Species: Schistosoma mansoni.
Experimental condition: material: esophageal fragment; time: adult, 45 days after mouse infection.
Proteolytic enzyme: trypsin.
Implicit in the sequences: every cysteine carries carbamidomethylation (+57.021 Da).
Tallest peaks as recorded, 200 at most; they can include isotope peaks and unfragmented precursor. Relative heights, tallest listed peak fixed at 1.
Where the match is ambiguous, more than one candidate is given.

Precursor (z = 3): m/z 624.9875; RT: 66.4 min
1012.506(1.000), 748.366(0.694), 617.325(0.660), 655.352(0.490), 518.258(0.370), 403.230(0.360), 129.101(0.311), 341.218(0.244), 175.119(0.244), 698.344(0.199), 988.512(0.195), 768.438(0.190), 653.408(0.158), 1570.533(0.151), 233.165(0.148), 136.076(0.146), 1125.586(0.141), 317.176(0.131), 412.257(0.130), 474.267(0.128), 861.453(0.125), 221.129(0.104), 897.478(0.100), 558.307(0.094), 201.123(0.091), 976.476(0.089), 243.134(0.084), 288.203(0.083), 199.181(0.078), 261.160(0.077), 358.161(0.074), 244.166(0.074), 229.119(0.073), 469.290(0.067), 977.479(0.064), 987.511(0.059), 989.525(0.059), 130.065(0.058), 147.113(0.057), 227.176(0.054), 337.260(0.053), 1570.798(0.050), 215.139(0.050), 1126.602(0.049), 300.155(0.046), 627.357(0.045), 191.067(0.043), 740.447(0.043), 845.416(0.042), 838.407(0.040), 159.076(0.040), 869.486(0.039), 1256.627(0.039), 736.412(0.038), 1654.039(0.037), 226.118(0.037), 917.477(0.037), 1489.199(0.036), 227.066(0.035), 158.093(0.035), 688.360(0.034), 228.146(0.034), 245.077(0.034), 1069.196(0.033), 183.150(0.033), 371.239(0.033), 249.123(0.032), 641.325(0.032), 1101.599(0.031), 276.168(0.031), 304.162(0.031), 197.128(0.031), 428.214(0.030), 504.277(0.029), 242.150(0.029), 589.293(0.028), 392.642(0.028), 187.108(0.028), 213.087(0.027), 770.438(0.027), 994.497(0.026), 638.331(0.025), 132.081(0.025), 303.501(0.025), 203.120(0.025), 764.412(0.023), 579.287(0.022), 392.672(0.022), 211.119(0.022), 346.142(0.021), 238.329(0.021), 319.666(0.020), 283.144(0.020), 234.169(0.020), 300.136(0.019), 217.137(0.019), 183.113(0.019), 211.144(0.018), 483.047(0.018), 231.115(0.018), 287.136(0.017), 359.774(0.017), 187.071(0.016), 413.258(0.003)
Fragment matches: 175.119: y1 +R, 304.162: y2 +E, 403.230: y3 +V, 518.258: y4 +D, 617.325: y5 +V, 748.366: y6 +M, 861.453: y7 +L, 976.476: y8 +D, 228.146: b2 +AR, 469.290: b4 +LQ, 655.352: b6 +GE, 768.438: b7 +L, 897.478: b8 +E, 1012.506: b9 +D, 1125.586: b10 +L, 1256.627: b11 +M, 158.093: y1-NH3, 287.136: y2-NH3, 211.119: b2-NH3, 638.331: b6-NH3, 319.666: b6-NH3^2, 994.497: b9-H2O, 627.357: a6, 740.447: a7, 869.486: a8, 159.076: GE-CO internal, 187.071: GE internal, 201.123: DL-CO internal, 203.120: MV-CO internal, 215.139: EL-CO internal, 227.066: ED-H2O internal, 229.119: DL internal, 231.115: MV internal, 242.150: LQ internal, 243.134: EL internal, 245.077: ED internal, 300.155: GEL internal, 346.142: MVD internal, 358.161: LED internal, 428.214: LQGE internal, 977.479: y8 isotope
Interpretation: ARLQGELEDLMVDVER
Match confidence: very high
Lower-ranked matches: n/a
Formula: C78H133N23O28S
Calculated monoisotopic mass: 1871.9411 Da
Share of listed intensity explained: 59%
Residues the ladder does not order: A1-R2, L3-Q4, G5-E6